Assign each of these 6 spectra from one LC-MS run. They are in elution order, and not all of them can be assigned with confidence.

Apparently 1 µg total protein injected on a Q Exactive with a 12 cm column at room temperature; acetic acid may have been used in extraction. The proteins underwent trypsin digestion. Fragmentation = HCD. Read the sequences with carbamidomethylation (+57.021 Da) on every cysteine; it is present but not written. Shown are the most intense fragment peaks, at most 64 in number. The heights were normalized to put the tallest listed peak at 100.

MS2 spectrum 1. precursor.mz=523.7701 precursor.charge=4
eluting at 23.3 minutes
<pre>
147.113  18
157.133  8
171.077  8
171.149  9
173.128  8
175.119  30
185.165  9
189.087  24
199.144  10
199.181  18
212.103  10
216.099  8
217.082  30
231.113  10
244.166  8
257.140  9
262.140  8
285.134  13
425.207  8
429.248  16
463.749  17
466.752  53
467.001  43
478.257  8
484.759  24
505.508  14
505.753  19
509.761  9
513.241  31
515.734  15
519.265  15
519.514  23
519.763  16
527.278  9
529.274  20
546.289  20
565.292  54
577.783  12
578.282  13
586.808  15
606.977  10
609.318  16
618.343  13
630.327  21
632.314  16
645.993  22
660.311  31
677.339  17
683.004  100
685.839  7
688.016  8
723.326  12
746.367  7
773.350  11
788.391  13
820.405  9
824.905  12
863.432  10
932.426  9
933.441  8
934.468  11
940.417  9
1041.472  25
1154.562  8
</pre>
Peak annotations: no assignments
Proposed peptide: no confident match

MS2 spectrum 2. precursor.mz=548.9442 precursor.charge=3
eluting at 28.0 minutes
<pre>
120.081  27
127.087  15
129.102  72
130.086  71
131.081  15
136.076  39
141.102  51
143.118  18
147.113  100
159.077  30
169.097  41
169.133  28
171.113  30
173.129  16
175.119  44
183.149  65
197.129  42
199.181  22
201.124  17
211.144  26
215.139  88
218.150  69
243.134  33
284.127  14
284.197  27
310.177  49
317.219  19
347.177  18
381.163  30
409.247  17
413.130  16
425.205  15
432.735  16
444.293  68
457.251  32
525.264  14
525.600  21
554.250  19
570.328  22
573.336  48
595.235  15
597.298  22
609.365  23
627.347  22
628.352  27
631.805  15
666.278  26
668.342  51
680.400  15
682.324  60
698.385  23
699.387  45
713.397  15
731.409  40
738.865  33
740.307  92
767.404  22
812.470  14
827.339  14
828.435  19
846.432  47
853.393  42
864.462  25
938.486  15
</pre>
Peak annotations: no assignments
Proposed peptide: none found

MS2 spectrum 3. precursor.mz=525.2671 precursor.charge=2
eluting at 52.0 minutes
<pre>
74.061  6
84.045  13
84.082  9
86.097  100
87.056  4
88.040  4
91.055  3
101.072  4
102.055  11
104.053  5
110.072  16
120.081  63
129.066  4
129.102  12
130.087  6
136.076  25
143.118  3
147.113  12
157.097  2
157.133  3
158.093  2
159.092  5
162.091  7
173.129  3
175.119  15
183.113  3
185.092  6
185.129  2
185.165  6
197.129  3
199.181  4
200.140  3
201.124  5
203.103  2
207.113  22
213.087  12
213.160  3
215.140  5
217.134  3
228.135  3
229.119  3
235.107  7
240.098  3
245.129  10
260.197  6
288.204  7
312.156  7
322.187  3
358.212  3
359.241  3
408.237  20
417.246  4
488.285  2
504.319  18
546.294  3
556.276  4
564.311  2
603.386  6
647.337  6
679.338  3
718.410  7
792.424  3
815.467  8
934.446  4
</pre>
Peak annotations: no assignments
Proposed peptide: unknown

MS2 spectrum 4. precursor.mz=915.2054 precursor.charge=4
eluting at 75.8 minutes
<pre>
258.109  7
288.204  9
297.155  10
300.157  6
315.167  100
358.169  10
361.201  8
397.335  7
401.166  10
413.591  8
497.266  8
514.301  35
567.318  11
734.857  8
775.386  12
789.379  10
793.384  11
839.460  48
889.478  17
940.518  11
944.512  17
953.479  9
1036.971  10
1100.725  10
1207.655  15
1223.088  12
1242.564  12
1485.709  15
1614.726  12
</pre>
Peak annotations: no assignments
Proposed peptide: none found

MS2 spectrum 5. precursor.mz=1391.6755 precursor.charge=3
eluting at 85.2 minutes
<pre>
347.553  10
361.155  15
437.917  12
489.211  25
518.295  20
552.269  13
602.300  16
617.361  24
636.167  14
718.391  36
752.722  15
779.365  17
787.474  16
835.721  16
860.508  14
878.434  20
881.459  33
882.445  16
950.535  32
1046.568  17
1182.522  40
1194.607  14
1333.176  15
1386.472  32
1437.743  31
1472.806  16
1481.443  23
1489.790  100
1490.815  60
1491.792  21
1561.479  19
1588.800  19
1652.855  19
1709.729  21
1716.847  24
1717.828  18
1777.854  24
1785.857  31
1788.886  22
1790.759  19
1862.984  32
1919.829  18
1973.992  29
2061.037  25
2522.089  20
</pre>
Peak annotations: no assignments
Proposed peptide: unassigned

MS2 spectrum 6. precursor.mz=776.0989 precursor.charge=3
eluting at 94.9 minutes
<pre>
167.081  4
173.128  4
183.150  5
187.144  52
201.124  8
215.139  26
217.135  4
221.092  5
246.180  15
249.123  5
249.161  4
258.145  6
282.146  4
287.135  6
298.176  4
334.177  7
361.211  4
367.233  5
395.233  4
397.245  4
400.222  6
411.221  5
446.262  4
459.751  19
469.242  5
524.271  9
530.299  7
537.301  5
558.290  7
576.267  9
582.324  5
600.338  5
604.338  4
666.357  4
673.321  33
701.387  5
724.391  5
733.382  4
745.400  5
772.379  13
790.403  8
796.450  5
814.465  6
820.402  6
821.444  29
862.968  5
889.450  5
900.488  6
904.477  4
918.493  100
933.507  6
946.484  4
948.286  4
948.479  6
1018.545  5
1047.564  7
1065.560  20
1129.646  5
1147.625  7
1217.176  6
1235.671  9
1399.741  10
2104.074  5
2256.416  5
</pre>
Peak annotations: y2 +VK = 246.180, y3 +D = 361.211, y4 +Y = 524.271, y6 +SL = 724.391, y7 +P = 821.444, y7 2+ = 411.221, y8 +P = 918.493, y8 2+ = 459.751, y9 +F = 1065.560, y11 +GL = 1235.671, b2 +TI = 215.139, b7 = 701.387, b8 +L = 814.465, b11 +LYG = 1147.625, y8-H2O = 900.488, y9-H2O = 1047.564, b4-H2O = 397.245, b8-H2O = 796.450, b11-H2O = 1129.646, a2 = 187.144, internal-IS-CO = 173.128, internal-IS = 201.124, internal-YG = 221.092, internal-PPS = 282.146, internal-SAQ = 287.135, internal-PSL = 298.176, internal-LYG = 334.177, internal-ISAQ = 400.222, internal-PPSLY = 558.290, internal-PSLYD = 576.267, internal-PPSLYD = 673.321
Proposed peptide: TIISAQSLLYGLFPPSLYDVK isolated at M+1
ID confidence: highly likely
Competing matches: none in contention
Elemental formula: C111H173N23O31; Calculated monoisotopic mass: 2324.2668 Da; Intensity explained: 71%; Stretches of unproven order: T1-I2, I3-S7, L9-Y10, S16-L17, V20-K21